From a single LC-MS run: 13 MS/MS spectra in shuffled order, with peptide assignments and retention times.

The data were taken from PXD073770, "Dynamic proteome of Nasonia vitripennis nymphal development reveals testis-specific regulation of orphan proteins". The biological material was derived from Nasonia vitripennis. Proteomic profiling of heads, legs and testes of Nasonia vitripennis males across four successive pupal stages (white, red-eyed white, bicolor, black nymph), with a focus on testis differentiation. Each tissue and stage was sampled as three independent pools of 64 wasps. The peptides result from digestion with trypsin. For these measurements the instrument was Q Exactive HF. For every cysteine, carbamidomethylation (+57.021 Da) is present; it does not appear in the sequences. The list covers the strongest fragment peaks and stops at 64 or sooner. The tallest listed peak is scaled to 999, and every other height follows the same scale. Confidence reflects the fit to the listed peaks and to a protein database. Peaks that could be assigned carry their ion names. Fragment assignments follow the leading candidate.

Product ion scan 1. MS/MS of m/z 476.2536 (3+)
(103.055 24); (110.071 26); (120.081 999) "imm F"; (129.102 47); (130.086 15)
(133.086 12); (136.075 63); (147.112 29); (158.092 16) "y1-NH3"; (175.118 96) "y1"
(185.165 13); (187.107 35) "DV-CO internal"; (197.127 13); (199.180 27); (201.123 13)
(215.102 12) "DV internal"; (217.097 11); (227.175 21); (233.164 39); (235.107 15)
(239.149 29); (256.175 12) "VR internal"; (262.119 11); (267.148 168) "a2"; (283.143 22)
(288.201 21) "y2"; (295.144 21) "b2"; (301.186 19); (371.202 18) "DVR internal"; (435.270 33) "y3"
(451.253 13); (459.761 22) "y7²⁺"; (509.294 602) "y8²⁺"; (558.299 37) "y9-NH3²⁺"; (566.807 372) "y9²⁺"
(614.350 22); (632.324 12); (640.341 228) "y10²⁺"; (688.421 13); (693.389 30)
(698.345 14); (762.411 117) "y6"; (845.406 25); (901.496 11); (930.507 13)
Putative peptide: FFDVRPTEFLR [firm]
RT (min): 73.4

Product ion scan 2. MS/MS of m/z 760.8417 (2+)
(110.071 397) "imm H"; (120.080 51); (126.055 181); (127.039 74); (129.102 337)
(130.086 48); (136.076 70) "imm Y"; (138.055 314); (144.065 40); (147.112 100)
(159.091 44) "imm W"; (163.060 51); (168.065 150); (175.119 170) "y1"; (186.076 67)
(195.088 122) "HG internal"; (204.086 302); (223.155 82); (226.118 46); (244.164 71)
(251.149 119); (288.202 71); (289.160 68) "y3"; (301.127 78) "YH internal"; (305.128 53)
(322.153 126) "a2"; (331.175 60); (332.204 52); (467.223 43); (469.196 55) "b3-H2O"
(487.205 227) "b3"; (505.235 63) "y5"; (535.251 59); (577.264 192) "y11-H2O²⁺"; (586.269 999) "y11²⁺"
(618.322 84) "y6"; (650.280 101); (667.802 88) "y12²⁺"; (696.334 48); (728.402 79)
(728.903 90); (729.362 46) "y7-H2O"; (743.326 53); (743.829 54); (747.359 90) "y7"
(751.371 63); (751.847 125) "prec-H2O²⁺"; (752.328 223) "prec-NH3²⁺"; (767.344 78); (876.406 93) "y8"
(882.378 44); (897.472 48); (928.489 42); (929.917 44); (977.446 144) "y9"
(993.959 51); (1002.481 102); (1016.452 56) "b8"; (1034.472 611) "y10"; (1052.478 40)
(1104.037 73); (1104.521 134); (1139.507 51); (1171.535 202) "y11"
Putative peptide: WYHGTEELSEGGR [firm]
RT (min): 33.5

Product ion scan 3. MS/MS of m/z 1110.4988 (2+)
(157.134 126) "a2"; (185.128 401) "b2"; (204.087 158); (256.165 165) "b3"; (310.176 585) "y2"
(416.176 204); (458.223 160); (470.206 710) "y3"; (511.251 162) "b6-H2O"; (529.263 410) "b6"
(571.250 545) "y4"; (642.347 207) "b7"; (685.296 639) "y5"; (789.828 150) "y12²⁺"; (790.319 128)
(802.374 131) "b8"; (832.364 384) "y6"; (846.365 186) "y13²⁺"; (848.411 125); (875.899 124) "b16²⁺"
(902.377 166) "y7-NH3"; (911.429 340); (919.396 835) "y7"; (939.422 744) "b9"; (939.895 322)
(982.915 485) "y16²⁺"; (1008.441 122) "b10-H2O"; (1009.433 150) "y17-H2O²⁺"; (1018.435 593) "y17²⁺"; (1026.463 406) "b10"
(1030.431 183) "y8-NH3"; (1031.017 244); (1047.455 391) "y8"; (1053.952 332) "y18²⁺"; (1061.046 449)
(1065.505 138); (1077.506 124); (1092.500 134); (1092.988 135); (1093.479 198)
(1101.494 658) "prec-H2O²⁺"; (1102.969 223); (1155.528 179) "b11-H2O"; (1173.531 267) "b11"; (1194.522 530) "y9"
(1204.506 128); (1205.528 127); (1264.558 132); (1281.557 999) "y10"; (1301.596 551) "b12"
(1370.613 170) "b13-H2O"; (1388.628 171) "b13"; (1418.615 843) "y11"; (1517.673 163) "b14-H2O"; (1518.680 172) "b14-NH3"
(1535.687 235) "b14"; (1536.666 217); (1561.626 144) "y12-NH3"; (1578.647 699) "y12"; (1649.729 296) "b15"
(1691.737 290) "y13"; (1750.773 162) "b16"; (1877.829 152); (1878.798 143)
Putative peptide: IAASGELCHSFQSFNTCYK [firm]
RT (min): 56.4

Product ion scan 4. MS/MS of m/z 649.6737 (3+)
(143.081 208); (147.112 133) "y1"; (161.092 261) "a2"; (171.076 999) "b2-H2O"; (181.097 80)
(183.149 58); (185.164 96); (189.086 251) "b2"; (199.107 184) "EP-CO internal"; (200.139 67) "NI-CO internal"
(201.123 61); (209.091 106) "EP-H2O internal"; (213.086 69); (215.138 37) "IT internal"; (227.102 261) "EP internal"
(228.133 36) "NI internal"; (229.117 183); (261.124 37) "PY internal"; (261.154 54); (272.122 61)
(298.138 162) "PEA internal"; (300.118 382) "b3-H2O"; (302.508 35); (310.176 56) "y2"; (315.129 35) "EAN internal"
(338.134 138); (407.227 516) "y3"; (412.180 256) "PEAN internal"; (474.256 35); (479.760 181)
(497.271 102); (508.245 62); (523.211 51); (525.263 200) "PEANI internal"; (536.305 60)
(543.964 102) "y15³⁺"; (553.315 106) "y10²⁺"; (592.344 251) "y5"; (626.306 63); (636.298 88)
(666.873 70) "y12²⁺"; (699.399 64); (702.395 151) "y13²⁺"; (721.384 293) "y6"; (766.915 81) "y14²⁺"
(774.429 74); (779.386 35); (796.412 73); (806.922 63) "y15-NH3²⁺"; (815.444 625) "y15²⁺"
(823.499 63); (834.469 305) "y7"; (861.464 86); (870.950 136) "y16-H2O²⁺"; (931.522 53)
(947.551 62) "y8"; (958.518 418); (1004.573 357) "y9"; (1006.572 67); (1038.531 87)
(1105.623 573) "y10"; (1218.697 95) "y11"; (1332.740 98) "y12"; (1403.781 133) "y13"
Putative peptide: STEPEANITGLLEGKPYK [firm]
RT (min): 64.8

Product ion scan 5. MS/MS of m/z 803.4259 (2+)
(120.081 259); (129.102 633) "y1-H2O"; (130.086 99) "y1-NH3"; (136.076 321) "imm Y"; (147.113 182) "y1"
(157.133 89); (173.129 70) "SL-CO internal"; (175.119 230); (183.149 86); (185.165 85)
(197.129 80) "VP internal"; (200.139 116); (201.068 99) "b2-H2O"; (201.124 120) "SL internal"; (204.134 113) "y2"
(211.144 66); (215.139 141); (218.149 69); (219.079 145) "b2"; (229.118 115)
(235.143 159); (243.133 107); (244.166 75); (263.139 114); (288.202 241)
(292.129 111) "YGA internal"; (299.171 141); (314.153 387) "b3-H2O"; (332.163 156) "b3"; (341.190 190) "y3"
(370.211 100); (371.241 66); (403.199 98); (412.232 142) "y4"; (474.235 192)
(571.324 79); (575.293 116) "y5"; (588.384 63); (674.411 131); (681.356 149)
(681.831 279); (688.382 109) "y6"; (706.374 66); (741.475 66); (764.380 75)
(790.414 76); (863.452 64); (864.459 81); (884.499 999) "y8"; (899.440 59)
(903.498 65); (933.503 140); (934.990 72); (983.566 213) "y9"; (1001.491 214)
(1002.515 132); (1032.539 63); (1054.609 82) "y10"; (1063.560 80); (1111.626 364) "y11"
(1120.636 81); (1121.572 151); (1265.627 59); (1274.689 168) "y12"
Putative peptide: MSLYGAVPVLYAHGK [firm]
RT (min): 66.5

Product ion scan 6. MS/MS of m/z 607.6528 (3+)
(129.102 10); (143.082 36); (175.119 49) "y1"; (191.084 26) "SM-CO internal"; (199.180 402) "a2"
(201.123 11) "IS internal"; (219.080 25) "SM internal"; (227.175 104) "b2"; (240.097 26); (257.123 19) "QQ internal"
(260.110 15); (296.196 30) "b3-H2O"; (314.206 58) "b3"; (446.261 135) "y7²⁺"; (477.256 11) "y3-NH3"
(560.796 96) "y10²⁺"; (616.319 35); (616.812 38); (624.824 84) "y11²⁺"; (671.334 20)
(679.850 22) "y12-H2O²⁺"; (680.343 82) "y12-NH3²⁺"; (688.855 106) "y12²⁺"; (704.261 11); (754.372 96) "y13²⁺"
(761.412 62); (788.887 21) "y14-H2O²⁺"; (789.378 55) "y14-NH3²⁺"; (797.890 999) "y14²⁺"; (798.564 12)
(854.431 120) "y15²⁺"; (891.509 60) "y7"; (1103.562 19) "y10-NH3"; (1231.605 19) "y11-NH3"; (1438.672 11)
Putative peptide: IISMQQGGDLGQVYRR [firm]
RT (min): 48.8

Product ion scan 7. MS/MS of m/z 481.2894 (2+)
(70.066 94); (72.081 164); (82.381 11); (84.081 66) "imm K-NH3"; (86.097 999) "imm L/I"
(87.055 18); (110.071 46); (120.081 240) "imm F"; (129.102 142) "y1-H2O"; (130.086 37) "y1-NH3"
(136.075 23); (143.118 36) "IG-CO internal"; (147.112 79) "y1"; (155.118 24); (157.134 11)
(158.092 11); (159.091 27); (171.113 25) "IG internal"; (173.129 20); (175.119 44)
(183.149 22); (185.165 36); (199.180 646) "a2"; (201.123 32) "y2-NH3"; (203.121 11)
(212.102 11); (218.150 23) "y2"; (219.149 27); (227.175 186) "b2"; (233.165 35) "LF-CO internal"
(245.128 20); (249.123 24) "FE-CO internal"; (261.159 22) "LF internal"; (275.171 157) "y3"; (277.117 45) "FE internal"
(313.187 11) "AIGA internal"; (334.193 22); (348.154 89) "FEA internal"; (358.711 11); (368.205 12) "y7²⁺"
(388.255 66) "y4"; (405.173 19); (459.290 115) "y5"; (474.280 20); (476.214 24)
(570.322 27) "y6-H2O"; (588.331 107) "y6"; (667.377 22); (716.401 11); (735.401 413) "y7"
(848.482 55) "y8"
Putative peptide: LLFEAIGAK [firm]
RT (min): 64.8

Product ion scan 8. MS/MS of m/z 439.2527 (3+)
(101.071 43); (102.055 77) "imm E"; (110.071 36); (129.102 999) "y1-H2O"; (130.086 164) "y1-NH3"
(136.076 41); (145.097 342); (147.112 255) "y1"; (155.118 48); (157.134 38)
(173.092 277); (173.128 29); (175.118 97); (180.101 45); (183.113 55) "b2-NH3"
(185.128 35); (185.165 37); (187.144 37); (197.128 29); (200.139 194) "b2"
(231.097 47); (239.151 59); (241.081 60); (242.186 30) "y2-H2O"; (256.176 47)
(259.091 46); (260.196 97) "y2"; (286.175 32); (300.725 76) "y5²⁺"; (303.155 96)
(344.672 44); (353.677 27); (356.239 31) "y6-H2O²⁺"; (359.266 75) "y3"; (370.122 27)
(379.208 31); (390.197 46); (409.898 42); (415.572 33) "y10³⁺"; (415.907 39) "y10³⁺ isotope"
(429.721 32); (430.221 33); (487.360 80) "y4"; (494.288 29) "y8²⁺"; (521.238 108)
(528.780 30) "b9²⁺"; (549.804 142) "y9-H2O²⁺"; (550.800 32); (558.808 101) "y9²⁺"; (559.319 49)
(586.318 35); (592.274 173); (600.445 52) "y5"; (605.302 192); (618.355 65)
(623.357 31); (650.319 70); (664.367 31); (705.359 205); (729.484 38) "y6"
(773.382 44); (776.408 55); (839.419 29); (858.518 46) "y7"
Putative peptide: AKEEEELKVLK [firm]
Apparently also in the isolation window: TALAMGADK, 2+, precursor 439.23. Ions: 173.092 (b2), 286.175 (b3), 390.197 (y4), 521.238 (y5), 592.274 (y6), 705.359 (y7)
RT (min): 24.2

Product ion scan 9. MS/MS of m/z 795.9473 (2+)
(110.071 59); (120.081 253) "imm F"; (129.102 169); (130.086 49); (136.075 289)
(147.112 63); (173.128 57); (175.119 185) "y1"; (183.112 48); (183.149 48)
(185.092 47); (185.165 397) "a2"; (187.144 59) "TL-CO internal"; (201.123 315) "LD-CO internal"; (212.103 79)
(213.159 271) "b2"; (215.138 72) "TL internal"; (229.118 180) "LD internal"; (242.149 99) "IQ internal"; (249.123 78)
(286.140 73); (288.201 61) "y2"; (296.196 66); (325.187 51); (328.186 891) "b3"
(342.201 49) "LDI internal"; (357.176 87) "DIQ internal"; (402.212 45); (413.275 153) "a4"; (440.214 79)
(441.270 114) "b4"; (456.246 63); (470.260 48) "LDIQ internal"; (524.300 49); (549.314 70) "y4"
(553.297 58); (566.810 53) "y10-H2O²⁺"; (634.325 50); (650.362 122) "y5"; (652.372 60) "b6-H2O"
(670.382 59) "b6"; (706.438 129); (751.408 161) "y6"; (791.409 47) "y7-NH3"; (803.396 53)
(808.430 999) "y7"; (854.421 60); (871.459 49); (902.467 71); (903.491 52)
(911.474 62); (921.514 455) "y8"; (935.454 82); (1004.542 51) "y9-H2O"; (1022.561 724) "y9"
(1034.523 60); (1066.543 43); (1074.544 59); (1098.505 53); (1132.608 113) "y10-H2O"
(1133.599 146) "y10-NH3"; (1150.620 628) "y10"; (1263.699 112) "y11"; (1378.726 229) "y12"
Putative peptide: VLDIQTLGTTNFLR [firm]
RT (min): 81.9

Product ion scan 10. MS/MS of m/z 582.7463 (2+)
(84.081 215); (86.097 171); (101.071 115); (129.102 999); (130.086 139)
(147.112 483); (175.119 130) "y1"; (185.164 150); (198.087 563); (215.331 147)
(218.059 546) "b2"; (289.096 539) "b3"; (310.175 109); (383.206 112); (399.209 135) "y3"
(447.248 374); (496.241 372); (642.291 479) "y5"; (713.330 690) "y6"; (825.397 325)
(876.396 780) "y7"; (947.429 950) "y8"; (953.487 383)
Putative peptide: GCAYANEHSR [firm]
RT (min): 8.7

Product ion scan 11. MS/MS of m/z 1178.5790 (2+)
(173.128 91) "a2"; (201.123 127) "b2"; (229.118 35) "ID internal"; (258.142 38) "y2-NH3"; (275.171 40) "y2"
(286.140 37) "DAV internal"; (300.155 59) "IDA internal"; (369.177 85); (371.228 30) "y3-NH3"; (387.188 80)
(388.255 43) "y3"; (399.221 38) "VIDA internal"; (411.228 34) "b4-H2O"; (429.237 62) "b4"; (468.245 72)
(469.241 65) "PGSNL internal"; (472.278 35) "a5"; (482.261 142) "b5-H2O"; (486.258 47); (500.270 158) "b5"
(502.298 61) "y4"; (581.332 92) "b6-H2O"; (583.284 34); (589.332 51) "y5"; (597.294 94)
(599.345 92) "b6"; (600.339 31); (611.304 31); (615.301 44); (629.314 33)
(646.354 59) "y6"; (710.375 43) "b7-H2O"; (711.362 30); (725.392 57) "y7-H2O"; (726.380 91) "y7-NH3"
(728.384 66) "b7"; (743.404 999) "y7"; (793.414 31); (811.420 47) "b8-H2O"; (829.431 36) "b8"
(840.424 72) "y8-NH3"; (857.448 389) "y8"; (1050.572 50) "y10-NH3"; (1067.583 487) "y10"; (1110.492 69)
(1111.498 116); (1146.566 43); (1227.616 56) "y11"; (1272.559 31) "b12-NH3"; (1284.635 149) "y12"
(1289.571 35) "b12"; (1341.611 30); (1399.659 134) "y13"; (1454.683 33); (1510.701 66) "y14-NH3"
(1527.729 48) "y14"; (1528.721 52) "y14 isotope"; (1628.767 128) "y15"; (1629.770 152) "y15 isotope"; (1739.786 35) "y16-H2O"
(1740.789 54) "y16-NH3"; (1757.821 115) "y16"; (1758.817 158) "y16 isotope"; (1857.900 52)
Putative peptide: TVIDAVETQDGCPINPGSNLQK [firm]
RT (min): 61.3

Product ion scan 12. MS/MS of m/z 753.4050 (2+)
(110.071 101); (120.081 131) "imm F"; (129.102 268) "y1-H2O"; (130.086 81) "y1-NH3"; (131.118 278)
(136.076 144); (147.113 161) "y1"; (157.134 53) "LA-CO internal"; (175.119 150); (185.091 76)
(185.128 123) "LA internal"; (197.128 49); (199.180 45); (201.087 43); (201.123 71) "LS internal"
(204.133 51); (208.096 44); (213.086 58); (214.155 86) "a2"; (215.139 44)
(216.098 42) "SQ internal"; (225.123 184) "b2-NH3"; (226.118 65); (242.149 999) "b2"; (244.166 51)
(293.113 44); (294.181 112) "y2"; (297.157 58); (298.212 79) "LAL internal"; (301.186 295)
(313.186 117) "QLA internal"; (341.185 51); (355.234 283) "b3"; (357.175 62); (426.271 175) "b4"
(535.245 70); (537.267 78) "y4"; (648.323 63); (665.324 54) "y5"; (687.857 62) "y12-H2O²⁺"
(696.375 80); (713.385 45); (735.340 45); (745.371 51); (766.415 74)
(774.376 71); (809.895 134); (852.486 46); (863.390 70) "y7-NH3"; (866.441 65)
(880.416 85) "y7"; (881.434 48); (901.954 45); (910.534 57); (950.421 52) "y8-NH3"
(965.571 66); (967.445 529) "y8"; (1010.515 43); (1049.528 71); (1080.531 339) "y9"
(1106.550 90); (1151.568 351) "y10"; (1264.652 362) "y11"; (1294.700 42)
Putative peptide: LQLALSQSQQDFK [firm]
RT (min): 57.4

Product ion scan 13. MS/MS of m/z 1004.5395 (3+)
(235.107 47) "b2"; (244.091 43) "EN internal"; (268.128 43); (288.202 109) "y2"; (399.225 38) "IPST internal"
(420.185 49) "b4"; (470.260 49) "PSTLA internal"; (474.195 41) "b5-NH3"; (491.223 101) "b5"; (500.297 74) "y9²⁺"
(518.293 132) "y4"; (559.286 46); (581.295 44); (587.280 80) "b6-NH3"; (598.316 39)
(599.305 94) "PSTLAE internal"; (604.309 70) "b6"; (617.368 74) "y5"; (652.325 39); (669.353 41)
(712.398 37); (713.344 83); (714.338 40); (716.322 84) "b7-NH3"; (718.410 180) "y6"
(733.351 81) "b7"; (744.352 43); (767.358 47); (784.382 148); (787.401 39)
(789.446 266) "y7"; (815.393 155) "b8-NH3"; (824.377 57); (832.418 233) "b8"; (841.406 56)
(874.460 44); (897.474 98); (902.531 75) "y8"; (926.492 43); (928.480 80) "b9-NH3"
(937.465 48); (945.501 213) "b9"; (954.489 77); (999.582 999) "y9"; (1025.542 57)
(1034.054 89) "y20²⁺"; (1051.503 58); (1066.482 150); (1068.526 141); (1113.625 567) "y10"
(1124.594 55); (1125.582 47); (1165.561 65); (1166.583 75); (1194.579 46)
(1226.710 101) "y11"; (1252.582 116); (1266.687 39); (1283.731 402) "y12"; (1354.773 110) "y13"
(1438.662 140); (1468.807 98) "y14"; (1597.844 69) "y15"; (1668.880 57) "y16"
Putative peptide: AYANALEVIPSTLAENAGLNPIATVTELR [firm]
RT (min): 89.4